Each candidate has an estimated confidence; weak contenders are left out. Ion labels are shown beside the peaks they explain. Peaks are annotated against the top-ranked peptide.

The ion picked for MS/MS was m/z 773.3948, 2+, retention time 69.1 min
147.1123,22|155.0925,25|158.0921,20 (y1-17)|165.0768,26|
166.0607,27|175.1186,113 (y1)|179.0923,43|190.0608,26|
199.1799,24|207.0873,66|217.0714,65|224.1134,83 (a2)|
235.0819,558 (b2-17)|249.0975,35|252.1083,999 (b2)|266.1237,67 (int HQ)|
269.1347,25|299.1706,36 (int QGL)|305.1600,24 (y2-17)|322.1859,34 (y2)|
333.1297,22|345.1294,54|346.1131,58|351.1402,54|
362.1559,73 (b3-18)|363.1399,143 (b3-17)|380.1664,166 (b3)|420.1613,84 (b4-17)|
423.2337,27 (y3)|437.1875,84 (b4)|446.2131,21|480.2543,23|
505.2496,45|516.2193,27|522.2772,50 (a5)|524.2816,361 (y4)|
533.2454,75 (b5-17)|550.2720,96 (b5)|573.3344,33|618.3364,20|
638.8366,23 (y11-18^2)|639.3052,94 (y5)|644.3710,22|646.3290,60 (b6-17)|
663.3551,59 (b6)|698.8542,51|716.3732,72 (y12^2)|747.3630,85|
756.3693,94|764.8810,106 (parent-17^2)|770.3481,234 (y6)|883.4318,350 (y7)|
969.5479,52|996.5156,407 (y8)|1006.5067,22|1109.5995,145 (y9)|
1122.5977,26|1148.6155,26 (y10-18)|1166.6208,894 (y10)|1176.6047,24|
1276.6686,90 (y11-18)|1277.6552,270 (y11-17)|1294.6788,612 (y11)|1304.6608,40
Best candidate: NHQGLLLMDTTFR
Confidence in the match: confident
Modifications: none
Elemental formula: C67H108N20O20S
Explained intensity: 85%
Bonds covered: 12 of 12

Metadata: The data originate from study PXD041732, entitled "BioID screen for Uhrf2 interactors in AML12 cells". Sample organism: Mus musculus. The sample: strain: AML12; material: hepatocyte cell line cells; genotype: doxycycline-inducible Uhrf2-BioID; treatment: doxycycline + MG-132; dose: doxycycline 10 ug/ml, MG-132 5 uM; medium: DMEM, 10% FBS, 1% penicillin/streptomycin, 50 uM biotin; extract: streptavidin pull-down of biotinylated proteins. enzyme=trypsin. Instrument for these spectra: Q Exactive HF.